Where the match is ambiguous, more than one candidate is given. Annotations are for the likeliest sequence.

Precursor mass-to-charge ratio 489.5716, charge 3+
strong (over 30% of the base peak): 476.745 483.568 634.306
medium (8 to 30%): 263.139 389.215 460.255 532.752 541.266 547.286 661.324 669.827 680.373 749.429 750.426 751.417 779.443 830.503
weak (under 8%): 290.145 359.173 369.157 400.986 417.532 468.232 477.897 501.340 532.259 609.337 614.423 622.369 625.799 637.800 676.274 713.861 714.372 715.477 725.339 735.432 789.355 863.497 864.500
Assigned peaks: 483.57 -> prec-H2O 3+ | 634.31 -> y(11) 2+ | 541.27 -> y(10) 2+ | 389.22 -> y(3) | 669.83 -> y(12) 2+ | 547.29 -> y(5) | 661.32 -> y(6) | 532.75 -> y(10)-NH3 2+ | 460.26 -> y(4) | 369.16 -> b(3)-NH3 | 532.26 -> y(10)-H2O 2+ | 290.15 -> y(2) | 676.27 -> b(6)-NH3 | 625.80 -> y(11)-NH3 2+ | 789.36 -> b(7)-NH3
Match: QAWEGVLNSAVDR with a sodium ion in place of a proton (+21.982 Da) (unlocalised) [probable]
From protein: Uncharacterized protein (MXAN_2455, Q1D9J7)
Residues: 26-38
Organism: Myxococcus xanthus

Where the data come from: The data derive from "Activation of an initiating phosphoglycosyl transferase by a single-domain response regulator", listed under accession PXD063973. The biological source of the sample is Myxococcus xanthus DK 1622. The protein sample was treated with trypsin for digestion. Mass spectrometer: Orbitrap Exploris 480. Fragmentation method: HCD.